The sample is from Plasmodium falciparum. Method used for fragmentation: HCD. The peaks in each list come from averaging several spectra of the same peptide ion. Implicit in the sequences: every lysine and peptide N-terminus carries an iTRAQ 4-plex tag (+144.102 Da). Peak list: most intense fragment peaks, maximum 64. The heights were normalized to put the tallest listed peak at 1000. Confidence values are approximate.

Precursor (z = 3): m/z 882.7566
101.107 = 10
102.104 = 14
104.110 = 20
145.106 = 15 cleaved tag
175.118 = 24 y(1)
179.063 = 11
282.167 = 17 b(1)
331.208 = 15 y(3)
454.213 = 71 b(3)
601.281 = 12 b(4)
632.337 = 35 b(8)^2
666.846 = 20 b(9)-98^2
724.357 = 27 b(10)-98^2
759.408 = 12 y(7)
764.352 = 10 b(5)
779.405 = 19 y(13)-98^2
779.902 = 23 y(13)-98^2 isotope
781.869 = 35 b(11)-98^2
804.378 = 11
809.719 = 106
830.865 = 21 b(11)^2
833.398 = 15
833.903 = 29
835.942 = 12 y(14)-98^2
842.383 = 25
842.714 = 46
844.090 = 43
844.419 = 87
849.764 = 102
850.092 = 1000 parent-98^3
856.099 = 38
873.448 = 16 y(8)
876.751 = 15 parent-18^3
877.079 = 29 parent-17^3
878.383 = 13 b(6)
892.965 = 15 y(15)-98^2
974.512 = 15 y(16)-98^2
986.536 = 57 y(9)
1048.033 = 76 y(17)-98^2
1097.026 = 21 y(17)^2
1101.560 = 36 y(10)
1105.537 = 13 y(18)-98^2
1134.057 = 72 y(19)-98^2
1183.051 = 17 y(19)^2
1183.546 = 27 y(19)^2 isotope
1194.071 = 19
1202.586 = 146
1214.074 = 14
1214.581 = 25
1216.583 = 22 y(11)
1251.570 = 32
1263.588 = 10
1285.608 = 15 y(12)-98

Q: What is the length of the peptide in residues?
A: The peptide is 20 residues long.

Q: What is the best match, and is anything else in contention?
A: HGDFYNIKS(ph)DDLNNSNIGVR [0.99]

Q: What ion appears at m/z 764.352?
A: The identity of the m/z 764.352 peak is b(5): the first 5 residues (HGDFY), charge 1+.

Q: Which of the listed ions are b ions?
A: b1, b3, b4, b5, b6, b8 and b11.